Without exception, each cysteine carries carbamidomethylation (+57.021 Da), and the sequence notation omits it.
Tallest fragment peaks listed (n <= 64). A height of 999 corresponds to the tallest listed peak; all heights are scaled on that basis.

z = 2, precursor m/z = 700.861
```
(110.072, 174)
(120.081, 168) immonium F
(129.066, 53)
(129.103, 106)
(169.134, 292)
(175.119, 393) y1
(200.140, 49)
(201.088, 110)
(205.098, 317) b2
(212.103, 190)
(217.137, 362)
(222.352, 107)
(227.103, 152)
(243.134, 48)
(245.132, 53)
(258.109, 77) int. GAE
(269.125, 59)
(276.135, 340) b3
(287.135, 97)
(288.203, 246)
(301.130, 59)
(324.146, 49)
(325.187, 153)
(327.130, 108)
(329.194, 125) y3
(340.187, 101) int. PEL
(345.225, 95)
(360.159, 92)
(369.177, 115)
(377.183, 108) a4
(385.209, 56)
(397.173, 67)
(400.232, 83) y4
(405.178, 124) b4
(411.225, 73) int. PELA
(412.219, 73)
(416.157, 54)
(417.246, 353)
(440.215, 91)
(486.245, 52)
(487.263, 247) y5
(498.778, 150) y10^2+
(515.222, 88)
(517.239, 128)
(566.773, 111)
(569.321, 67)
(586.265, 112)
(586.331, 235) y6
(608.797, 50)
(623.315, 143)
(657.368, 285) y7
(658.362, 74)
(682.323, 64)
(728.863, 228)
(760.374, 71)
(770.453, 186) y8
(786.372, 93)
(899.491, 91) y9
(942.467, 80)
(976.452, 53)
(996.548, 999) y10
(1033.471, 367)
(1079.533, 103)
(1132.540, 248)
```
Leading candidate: FGAEPELAVSAPGR (0.99)
Mods: none
Formula: C62H97N17O20
Bond coverage: 11 of 13
Protein match: Galactokinase (GALK1, P51570)
Species: Homo sapiens
Order not fixed by the main ion series: F1-G2, P12-G13

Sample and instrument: The sample originates from Homo sapiens. Fragmentation used: HCD.